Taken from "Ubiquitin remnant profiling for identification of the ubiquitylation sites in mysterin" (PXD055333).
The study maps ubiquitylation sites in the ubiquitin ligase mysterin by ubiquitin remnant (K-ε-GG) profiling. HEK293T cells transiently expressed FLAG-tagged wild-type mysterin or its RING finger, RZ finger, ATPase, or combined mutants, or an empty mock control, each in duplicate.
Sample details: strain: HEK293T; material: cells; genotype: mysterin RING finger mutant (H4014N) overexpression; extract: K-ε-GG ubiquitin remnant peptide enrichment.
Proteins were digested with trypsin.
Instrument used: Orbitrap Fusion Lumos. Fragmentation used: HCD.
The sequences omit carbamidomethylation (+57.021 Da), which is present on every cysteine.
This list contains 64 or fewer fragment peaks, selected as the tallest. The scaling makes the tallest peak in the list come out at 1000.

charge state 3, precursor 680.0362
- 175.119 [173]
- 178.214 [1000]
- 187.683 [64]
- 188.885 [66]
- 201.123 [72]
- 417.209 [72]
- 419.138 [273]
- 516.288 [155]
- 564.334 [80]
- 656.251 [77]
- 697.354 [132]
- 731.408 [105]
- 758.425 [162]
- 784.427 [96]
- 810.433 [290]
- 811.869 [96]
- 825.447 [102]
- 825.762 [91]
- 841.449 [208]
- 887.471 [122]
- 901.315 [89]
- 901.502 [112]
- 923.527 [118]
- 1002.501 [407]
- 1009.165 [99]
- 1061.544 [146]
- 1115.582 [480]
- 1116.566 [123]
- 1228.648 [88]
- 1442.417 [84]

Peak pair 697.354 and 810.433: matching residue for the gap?
The difference is 113.079, which corresponds to leucine or isoleucine (L/I), residue mass 113.084.

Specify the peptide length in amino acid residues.
It contains 16 residues.

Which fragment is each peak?
175.119  y1
516.288  y4
758.425  y5
887.471  y6
1002.501  y7
1115.582  y8
1228.648  y9
841.449  y13^2
697.354  b6
810.433  b7
923.527  b8
201.123  a2

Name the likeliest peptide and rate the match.
DLKPENLLLDEK[GG]NNIR
Probability: 99%